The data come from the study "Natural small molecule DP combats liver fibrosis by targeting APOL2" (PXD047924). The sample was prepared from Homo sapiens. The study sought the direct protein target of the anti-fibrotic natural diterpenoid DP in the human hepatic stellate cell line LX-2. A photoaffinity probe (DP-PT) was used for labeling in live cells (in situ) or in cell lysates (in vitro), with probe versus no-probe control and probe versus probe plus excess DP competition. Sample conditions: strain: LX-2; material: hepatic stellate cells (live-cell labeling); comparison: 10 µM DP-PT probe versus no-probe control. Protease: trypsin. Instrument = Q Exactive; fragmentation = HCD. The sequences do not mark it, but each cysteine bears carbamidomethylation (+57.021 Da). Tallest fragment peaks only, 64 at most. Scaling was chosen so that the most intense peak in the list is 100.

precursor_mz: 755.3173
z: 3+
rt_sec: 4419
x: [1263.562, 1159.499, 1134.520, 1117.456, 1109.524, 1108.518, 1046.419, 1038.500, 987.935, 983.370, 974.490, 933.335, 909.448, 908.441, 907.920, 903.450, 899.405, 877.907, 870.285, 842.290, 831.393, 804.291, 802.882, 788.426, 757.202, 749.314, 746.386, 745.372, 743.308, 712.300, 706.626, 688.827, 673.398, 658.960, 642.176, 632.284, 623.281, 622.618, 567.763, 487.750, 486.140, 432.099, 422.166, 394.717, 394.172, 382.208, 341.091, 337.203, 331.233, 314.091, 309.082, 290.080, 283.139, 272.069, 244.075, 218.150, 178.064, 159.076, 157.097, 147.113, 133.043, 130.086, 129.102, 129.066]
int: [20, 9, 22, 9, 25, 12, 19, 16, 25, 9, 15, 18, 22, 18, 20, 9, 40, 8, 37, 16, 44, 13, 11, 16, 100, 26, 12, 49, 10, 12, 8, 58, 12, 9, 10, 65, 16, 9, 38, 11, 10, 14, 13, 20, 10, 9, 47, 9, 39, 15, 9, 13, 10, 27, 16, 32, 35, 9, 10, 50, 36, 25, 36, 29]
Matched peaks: 129.10 = y1-H2O, 130.09 = y1-NH3, 133.04 = Imm-C(cam), 147.11 = y1, 218.15 = y2, 272.07 = b2-H2O, 290.08 = b2, 314.09 = CH(+15.99) internal, 331.23 = y3, 337.20 = y6++, 394.72 = y7++, 432.10 = b3-H2O, 486.14 = CH(+15.99)GD internal, 487.75 = y9++, 567.76 = y10++, 623.28 = y11-H2O++, 632.28 = y11++, 642.18 = b5-H2O, 658.96 = y17+++, 673.40 = y6, 688.83 = y12++, 712.30 = y18+++, 745.37 = y13++, 749.31 = p-H2O+++, 757.20 = b6-H2O, 788.43 = y7, 802.88 = y14++, 831.39 = y15++, 870.29 = b7-H2O, 899.41 = y16-NH3++, 903.45 = y8, 907.92 = y16++, 974.49 = y9, 983.37 = b8-H2O, 987.94 = y17++, 1134.52 = y10, 1263.56 = y11
Ranking:
1. ECCH(+15.99)GDLLECADDRADLAK (fairly confident)
Modifications: oxidation on H4; Elemental formula: C88H142N28O36S3; Theoretical neutral mass: 2262.9304 Da; Bond coverage: 16 of 18; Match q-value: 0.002; Residues whose order the peaks leave open: R14-D16